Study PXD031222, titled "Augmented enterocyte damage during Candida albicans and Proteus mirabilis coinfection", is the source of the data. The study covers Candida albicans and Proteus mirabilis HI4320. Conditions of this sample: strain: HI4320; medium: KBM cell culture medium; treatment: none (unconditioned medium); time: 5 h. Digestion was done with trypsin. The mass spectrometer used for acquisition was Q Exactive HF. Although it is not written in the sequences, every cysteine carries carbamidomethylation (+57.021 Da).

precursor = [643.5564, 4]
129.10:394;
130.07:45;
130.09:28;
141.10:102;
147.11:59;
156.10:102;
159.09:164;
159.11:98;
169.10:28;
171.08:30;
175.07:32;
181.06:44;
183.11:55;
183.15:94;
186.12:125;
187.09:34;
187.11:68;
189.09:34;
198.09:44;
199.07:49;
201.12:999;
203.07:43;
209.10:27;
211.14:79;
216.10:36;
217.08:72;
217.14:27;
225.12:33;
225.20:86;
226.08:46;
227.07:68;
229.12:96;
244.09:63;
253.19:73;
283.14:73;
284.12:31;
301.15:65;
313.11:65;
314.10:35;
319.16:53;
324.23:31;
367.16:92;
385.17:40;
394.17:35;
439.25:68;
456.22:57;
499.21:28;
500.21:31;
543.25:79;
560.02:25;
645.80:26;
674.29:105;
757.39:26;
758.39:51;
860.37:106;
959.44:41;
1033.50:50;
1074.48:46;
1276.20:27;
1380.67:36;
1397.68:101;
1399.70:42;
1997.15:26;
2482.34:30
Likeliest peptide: DIQDSVSEDGKPLLDVWMSHGDK
Conf.: 0.90
Calculated monoisotopic mass: 2570.1959 Da
Backbone bonds with an ion: 10 of 22
Organism: Proteus mirabilis
Ions assigned: 129.10 (y1-H2O); 130.09 (y1-NH3); 147.11 (y1); 159.09 (W immonium); 159.11 (int SV-CO); 169.10 (int SV-H2O); 175.07 (int DS-CO); 183.15 (int PL-CO); 186.12 (int GK); 187.11 (int SV); 189.09 (int SE-CO); 199.07 (int SE-H2O); 201.12 (a2); 203.07 (int DS); 211.14 (int PL); 216.10 (int QD-CO); 217.08 (int SE); 229.12 (b2); 244.09 (int QD); 301.15 (y3-H2O); 319.16 (y3); 324.23 (int PLL); 439.25 (int PLLD); 456.22 (y4); 543.25 (y5); 674.29 (y6); 860.37 (y7); 959.44 (y8); 1074.48 (y9); 1380.67 (y12-NH3); 1397.68 (y12)